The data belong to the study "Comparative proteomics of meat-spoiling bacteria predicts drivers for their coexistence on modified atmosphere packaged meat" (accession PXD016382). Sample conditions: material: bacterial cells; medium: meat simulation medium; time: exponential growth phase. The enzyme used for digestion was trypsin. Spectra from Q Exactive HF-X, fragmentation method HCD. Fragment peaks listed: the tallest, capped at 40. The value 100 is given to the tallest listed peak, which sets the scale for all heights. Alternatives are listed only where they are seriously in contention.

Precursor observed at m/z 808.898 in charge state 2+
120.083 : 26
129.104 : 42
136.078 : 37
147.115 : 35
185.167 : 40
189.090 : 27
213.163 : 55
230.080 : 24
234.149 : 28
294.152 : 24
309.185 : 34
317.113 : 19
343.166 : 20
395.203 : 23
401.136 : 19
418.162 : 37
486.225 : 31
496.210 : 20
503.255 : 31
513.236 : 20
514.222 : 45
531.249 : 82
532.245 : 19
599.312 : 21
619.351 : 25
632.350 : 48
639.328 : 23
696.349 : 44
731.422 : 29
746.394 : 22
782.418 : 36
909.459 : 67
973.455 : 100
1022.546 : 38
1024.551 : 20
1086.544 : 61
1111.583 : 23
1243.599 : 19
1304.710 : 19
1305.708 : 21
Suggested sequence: TSDNLIYNGPFTM[+15.9949]K [0.99]
Modified residues: oxidation on M13 | Elemental formula: C71H109N17O24S | Calculated monoisotopic mass: 1615.7552 Da | Backbone bonds with an ion: 9 of 13 | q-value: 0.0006 | From protein: Peptide ABC transporter substrate-binding protein (oppA, A0A1D2KMJ9) | Position in protein: 209-222 | Taxon: Brochothrix thermosphacta | Residues the ladder does not order: T1-S2, D3-N4, Y7-N8, P10-F11
Peak labels:
| m/z | ion |
|---|---|
| 147.115 | y1 |
| 294.152 | y2 |
| 395.203 | y3 |
| 639.328 | y5 |
| 696.349 | y6 |
| 973.455 | y8 |
| 1086.544 | y9 |
| 189.090 | b2 |
| 418.162 | b4 |
| 531.249 | b5 |
| 129.104 | y1-H2O |
| 632.350 | y6-CH4SO |
| 746.394 | y7-CH4SO |
| 909.459 | y8-CH4SO |
| 1022.546 | y9-CH4SO |
| 401.136 | b4-NH3 |
| 513.236 | b5-H2O |
| 514.222 | b5-NH3 |
| 503.255 | a5 |
| 230.080 | int(DN) |
| 317.113 | int(SDN) |
| 343.166 | int(DNL) |
| 120.083 | Imm-F |
| 136.078 | Imm-Y |